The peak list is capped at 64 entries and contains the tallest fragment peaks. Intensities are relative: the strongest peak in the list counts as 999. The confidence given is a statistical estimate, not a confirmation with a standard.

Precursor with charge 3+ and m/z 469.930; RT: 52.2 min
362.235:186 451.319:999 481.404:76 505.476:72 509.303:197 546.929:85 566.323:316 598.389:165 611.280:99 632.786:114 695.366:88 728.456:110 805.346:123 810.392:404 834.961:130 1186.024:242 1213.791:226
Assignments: b1 = 362.235 | y1 = 451.319 | b2 = 509.303 | b3 = 566.323 | y2 = 598.389 | b4 = 695.366 | b5 = 810.392
Candidates:
1. [TMTpro]-GFGEDFK[TMTpro] | 0.99
Mods: a TMTpro tag on the N-terminus and a TMTpro tag on K7; Calculated mass: 1406.7691 Da; Share of listed intensity explained: 65%; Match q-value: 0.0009; Species: Homo sapiens; Neutral mass: 1406.768 Da; Order not shown by the fragments: none

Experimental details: The sample was prepared from Homo sapiens. Conditions of this sample: run type: fraction series; extract: whole proteome (no phospho-enrichment); tmt channels: vehicle (DMSO) or ALK inhibitor (AL1), monoculture or coculture with fibroblasts, 4 replicates each; fraction: 15. Proteolysis: trypsin. The measurements were made on Q Exactive.